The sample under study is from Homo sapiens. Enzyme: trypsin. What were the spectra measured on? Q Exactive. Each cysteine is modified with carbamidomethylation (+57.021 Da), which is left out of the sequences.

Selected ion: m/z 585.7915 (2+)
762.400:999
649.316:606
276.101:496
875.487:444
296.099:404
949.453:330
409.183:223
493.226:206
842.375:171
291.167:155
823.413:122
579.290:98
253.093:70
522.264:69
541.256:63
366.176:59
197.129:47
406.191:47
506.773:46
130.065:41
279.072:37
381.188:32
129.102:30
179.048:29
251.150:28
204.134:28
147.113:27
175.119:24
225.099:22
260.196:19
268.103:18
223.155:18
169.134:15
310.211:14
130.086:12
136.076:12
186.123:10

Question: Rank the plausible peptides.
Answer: [Carbamyl]-DHLLGVSDSGK [0.90]

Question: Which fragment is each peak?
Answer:
- y1-H2O, 129.102
- y1-NH3, 130.086
- y1, 147.113
- y2-H2O, 186.123
- y2, 204.134
- internal-HL-CO, 223.155
- internal-HL, 251.150
- a2, 268.103
- y3, 291.167
- b2, 296.099
- a3, 381.188
- y4, 406.191
- b3, 409.183
- y5, 493.226
- y10 2+, 506.773
- b4, 522.264
- b5, 579.290
- y7, 649.316
- y8, 762.400
- y9, 875.487

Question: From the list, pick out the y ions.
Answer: y1, y2, y3, y4, y5, y7, y8, y9 and y10.

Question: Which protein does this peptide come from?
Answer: Guanine deaminase (GDA, Q9Y2T3), residues 31 to 41.

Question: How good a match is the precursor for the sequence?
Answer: Theory gives m/z 585.7911; the error is then +0.7 ppm.